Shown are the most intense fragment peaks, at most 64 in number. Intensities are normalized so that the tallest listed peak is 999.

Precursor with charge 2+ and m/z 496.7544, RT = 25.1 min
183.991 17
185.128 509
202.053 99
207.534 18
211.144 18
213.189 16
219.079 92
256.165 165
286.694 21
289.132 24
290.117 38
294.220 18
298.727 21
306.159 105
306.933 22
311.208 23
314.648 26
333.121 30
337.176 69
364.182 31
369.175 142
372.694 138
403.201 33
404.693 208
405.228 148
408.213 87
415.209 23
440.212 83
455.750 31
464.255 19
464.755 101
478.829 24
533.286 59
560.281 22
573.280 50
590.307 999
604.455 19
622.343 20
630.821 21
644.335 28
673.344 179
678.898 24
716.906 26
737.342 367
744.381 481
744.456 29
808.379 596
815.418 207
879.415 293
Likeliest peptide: LAAM[+15.9949]GQVMR (confidence 99%)
Modifications: oxidation on M4; Calculated monoisotopic mass: 991.4943 Da; Precursor mass error: -0.1 ppm; Matched intensity: 89%; Bond coverage: 7 of 8; Protein: Mitochondrial import receptor subunit-like protein (CTHT_0062880, G0SE88); Taxon: Chaetomium thermophilum; Neutral mass: 991.494 Da
Peak identities:
306.159,y2
405.228,y3
533.286,y4
590.307,y5
737.342,y6
369.175,y6^2
808.379,y7
404.693,y7^2
879.415,y8
440.212,y8^2
185.128,b2
256.165,b3
403.201,b4
289.132,y2-17
573.280,y5-17
673.344,y6-64
337.176,y6-64^2
744.381,y7-64
372.694,y7-64^2
815.418,y8-64
408.213,y8-64^2
464.755,parent-64^2
219.079,AM[+15.9949] internal
290.117,AAM[+15.9949] internal
333.121,M[+15.9949]GQ internal

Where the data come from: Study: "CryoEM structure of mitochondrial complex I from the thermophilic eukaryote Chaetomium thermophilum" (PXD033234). Species sampled: Thermochaetoides thermophila. The sample: material: purified mitochondrial complex I. Digested with trypsin. Fragment spectra were generated by HCD and measured on Orbitrap Fusion Lumos.